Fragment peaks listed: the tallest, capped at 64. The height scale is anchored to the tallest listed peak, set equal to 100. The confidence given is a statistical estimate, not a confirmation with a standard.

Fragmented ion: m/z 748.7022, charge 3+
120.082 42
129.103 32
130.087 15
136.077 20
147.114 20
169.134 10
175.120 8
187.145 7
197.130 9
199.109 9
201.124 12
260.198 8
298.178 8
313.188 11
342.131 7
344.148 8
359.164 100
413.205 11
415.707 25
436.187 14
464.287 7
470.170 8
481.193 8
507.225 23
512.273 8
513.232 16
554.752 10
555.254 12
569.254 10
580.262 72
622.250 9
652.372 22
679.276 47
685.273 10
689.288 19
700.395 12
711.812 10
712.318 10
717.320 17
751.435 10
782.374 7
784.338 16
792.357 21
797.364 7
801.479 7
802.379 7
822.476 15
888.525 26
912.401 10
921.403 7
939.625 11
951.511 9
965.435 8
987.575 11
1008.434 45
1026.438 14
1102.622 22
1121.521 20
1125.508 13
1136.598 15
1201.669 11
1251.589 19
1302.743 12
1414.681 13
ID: M(ox)FGFVHLYN(-nh3)GQEAVSTGFIK
Assignment confidence: 35%
Neutral mass: 2243.085 Da
Matched peaks: 120.082 is imm F, 129.103 is y1-18, 130.087 is y1-17, 136.077 is imm Y, 147.114 is y1, 260.198 is y2, 359.164 is b6-18^2, 415.707 is b7-18^2, 464.287 is y4, 481.193 is b4-18, 554.752 is b9^2, 555.254 is b9^2 13C, 580.262 is b5-18, 652.372 is y6, 711.812 is b12^2, 712.318 is b12^2 13C, 717.320 is b6-18, 751.435 is y7, 822.476 is y8, 951.511 is y9, 1136.598 is y11

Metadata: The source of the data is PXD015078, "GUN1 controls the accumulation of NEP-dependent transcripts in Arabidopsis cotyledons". The origin of the sample is Arabidopsis thaliana. The sample: strain: Col-0; genotype: wild type; material: seedlings (cotyledons); treatment: lincomycin; time: 6 days after sowing; extract: soluble protein fraction. Protease for the digest: trypsin. The mass spectrometer used for acquisition was Q Exactive.